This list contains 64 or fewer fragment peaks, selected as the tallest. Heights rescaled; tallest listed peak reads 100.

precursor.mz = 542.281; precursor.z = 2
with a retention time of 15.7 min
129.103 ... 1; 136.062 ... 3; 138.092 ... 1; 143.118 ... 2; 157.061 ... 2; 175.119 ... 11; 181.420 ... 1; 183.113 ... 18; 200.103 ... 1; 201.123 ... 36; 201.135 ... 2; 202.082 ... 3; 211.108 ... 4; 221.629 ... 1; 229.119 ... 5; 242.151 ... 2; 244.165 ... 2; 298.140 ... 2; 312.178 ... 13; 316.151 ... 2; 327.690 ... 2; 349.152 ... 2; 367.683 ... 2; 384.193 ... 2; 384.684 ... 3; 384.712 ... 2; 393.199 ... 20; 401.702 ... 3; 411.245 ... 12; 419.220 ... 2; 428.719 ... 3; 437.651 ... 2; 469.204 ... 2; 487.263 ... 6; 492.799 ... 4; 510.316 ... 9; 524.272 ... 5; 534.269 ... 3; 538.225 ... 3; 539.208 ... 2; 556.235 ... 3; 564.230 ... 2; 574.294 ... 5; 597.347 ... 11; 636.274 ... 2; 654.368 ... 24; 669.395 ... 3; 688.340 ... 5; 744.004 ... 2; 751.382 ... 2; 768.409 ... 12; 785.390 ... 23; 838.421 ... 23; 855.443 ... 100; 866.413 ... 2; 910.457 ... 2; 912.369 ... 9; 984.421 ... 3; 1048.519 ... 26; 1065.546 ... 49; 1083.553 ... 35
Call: EVSNGSVVHR, secure
Formula: C44H74N16O16 | Explained intensity: 58% | Bond coverage: 8 of 9 | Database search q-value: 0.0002 | Species: Homo sapiens | Order not shown by the fragments: E1-V2
Fragment assignments: 175.119 (y1), 201.123 (a2), 202.082 (SN internal), 211.108 (b2-H2O), 229.119 (b2), 298.140 (b3-H2O), 312.178 (y2), 316.151 (b3), 327.690 (y6 2+), 384.712 (y7 2+), 411.245 (y3), 419.220 (y8-H2O 2+), 469.204 (b5-H2O), 510.316 (y4), 556.235 (b6-H2O), 597.347 (y5), 654.368 (y6), 751.382 (y7-NH3), 768.409 (y7), 838.421 (y8-NH3), 855.443 (y8), 1083.553 (p)

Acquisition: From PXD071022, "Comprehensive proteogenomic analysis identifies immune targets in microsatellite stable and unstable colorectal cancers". The sample material stems from Homo sapiens. Recorded for this sample: material: primary tumor tissue (colon); clinical group: colorectal adenocarcinoma; extract: HLA class I peptides (W6/32 immunoprecipitation). There was no protease digestion in this experiment. Spectra were acquired on Orbitrap Ascend.